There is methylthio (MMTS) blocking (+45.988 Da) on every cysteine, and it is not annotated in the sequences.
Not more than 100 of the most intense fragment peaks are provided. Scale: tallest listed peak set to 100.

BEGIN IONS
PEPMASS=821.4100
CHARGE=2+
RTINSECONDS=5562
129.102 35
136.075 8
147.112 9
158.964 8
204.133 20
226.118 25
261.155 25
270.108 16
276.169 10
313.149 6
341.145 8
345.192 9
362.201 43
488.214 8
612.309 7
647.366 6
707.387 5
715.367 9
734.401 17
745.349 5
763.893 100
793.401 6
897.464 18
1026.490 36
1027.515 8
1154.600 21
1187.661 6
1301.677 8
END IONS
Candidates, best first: {"DPGAFKEYSTAITGGK": "very high"}
PTMs: none
Elemental formula: C73H112N18O25
Calculated monoisotopic mass: 1640.8046 Da
Backbone bonds with an ion: 12 of 15
Protein: Dicarboxylic amino acid permease (DIP5, P53388)
Observed mass: 1640.805 Da
Residues the ladder does not order: K6-E7, T10-I12
Ion assignments: y1-H2O 129.102; imm Y 136.075; y1 147.112; y2 204.133; int PGA 226.118; y3 261.155; b3 270.108; int FK 276.169; a4 313.149; b4 341.145; y4 362.201; b5 488.214; y7 647.366; y14++ 715.367; y8 734.401; b7 745.349; y15++ 763.893; y9 897.464; y11 1154.600; y12 1301.677

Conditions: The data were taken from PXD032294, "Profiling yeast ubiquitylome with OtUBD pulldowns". The specimen is from Saccharomyces cerevisiae. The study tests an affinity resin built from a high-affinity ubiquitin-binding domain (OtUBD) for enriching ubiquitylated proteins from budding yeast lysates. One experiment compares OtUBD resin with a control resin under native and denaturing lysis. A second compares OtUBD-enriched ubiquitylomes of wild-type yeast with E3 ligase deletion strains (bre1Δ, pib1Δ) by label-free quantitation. Recorded for this sample: material: whole cell lysate, affinity pulldown eluate; medium: YPD; time: mid-exponential phase. Protease for the digest: trypsin. Instrument for these spectra: Q Exactive.